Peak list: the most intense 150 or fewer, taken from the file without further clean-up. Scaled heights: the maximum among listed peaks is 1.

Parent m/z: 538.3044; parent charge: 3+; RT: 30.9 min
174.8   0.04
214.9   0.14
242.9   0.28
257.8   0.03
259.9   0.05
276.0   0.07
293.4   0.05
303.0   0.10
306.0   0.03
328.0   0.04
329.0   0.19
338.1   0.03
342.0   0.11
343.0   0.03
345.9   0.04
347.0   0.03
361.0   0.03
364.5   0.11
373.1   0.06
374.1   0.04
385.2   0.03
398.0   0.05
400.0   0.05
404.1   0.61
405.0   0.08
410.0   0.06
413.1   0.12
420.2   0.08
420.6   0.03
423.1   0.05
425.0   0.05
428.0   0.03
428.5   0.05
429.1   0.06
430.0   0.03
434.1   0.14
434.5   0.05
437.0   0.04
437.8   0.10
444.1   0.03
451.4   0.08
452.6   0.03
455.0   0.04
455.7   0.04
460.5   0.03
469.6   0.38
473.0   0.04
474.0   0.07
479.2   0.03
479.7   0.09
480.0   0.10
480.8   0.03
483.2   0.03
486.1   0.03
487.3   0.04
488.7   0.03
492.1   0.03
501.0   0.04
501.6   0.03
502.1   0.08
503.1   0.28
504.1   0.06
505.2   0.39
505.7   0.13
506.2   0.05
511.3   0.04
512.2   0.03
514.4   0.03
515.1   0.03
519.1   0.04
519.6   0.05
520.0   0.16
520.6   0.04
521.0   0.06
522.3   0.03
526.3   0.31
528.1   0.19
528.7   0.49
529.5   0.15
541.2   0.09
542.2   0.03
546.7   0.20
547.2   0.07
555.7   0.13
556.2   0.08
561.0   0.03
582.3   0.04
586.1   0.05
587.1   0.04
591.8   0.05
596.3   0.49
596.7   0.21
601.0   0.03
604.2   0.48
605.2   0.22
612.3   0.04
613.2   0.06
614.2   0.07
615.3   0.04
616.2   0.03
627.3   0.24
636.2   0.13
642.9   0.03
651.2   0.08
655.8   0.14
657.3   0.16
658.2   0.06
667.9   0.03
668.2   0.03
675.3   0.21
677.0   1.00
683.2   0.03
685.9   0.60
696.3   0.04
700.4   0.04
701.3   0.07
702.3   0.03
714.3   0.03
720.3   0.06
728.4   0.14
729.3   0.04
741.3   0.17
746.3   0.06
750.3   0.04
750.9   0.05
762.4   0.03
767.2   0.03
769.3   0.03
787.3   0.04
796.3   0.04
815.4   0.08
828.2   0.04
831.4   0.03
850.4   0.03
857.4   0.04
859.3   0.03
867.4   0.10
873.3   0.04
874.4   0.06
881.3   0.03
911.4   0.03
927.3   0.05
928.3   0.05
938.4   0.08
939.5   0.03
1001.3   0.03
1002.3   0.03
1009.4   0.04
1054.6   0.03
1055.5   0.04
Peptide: IEVAKPASAAATVTQR [0.99]
Elemental formula: C69H121N21O23
Theoretical neutral mass: 1611.8944 Da
Share of listed intensity explained: 48%
Cleavages seen: 11 of 15
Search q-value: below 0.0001
Residues the ladder does not order: I1-E2, P6-S8, Q15-R16
Peaks accounted for: 242.9 = b2, 303.0 = y2, 342.0 = b3, 404.1 = y3, 405.0 = y3 M+1, 413.1 = b4, 434.1 = b9^2, 469.6 = b10^2, 503.1 = y4, 504.1 = y4 M+1, 505.2 = b11^2, 541.2 = b5, 542.2 = b5 M+1, 546.7 = b12-H2O^2, 555.7 = b12^2, 596.3 = b13-H2O^2, 604.2 = y5, 627.3 = y13-H2O^2, 636.2 = y13^2, 655.8 = b14^2, 675.3 = y6, 677.0 = y14-H2O^2, 685.9 = y14^2, 741.3 = y15-H2O^2, 746.3 = y7, 796.3 = b8, 867.4 = b9, 938.4 = b10, 939.5 = b10 M+1, 1009.4 = b11

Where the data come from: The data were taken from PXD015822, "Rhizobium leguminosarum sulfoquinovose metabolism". The sample comes from Rhizobium cf. leguminosarum. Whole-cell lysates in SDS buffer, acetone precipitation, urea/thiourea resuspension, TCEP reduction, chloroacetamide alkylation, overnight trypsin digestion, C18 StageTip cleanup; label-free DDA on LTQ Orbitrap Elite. Protein cleavage by trypsin. Spectra from LTQ Orbitrap Elite, fragmentation method CID. Fragment tolerance: 0.5 m/z.